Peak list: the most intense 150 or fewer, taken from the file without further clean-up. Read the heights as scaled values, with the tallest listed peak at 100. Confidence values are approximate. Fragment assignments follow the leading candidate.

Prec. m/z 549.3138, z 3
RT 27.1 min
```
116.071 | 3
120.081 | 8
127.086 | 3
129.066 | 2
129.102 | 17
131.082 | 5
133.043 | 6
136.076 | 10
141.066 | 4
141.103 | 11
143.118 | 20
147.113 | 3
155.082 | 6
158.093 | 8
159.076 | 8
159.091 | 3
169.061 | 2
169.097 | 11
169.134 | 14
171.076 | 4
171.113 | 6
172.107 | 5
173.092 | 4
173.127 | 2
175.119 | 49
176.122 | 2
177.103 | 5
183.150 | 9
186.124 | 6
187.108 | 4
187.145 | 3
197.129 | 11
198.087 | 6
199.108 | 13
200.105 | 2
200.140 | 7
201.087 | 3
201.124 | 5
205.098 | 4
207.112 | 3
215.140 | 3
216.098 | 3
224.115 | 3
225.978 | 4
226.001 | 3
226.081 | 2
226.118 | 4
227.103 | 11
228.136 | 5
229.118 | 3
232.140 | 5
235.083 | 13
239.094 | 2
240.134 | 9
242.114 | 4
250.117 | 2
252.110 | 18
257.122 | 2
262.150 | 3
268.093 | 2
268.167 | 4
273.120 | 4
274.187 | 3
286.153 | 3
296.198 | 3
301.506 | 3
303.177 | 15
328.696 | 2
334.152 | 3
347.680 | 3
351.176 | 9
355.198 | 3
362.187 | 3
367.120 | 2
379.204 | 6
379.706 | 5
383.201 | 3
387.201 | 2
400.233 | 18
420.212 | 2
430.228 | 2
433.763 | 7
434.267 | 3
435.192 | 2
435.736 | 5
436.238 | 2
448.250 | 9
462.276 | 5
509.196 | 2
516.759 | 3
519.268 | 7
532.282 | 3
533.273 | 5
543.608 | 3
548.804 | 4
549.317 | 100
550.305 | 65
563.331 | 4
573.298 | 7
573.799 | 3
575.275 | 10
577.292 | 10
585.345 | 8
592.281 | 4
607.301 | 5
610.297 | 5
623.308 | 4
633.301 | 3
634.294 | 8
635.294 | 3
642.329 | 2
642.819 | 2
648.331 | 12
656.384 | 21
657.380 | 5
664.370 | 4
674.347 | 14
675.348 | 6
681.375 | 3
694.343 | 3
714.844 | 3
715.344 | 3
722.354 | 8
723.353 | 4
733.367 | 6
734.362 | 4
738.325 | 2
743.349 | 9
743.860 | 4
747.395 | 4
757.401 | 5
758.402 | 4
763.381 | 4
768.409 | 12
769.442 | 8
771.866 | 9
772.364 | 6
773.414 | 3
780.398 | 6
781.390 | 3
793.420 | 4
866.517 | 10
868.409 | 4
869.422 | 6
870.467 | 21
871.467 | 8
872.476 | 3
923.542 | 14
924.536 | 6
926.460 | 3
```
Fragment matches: y1 +R 175.119, y2 +Q 303.177, y3 +P 400.233, y4 +K[Carbamidomethyl] 585.345, y5 +A 656.384, y5²⁺ 328.696, y7 +PI 866.517, y7²⁺ 433.763, y8 +G 923.542, y8²⁺ 462.276, b2 +NH 252.110, b3 +V 351.176, b6 +SAT 610.297, b7²⁺ +L 362.187, b8 +G 780.398, y1-NH3 158.093, y2-NH3 286.153, y3-NH3 383.201, b2-NH3 235.083, b3-NH3 334.152, b6-H2O 592.281, b8-NH3 763.381, b9-H2O²⁺ 430.228, a2 224.115, int LGP 268.167, y1 isotope 176.122, y7²⁺ isotope 434.267
Shortlist:
- NHVSATLGPIAK[Carbamidomethyl]PQR 90%
Mods: carbamidomethylation on K12
Chemical formula: C71H120N24O21
Error: +8.2 ppm
Share of listed intensity explained: 23%
Cleavages seen: 10 of 14
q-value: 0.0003
Observed mass: 1644.920 Da

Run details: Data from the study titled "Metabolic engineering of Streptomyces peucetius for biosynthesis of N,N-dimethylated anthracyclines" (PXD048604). The specimen is from Streptomyces peucetius subsp. caesius. Protein cleavage by trypsin. Fragment spectra were generated by HCD and measured on Q Exactive HF.